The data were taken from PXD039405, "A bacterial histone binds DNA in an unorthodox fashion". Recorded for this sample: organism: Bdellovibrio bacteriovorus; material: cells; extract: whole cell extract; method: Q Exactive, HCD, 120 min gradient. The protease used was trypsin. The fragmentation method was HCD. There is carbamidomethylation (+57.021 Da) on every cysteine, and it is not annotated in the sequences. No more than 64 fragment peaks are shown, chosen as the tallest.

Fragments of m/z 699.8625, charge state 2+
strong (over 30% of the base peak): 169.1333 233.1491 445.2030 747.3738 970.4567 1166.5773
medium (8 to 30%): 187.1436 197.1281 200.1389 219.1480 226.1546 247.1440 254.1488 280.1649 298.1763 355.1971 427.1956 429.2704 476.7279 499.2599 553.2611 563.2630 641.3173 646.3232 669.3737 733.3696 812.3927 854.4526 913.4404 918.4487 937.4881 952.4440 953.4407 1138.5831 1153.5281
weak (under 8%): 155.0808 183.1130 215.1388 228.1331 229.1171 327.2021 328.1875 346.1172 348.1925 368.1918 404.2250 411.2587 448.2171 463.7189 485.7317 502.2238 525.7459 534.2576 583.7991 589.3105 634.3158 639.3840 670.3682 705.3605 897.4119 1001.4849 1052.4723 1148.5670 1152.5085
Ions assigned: 155.0808: internal-GP, 169.1333: internal-PV-CO, 197.1281: internal-PV, 215.1388: y2-H2O, 233.1491: y2, 254.1488: internal-PVG, 280.1649: internal-PVT-H2O, 298.1763: internal-PVT, 355.1971: internal-TGPV, 368.1918: internal-PVGN, 411.2587: y4-H2O, 427.1956: b5-H2O, 429.2704: y4, 445.2030: b5, 448.2171: b10-H2O(2+), 476.7279: b11-H2O(2+), 485.7317: b11(2+), 525.7459: b12-NH3(2+), 534.2576: b12(2+), 634.3158: b14(2+), 641.3173: b7, 812.3927: b9, 913.4404: b10, 937.4881: y10-NH3, 952.4440: b11-H2O, 953.4407: b11-H2O 13C, 970.4567: b11, 1138.5831: a13, 1148.5670: b13-H2O, 1166.5773: b13
Call: KGSGDPVGNTGPVTI
Certainty: firm, 99%
Could also be: none close
PTMs: none; Elemental formula: C59H99N17O22; Calculated monoisotopic mass: 1397.7151 Da; Mass error: -3.3 ppm; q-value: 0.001; Protein match: ATP-dependent zinc metalloprotease FtsH 1 (ftsH1, Q6MLS7); Protein positions: 631-645; Observed mass: 1397.710 Da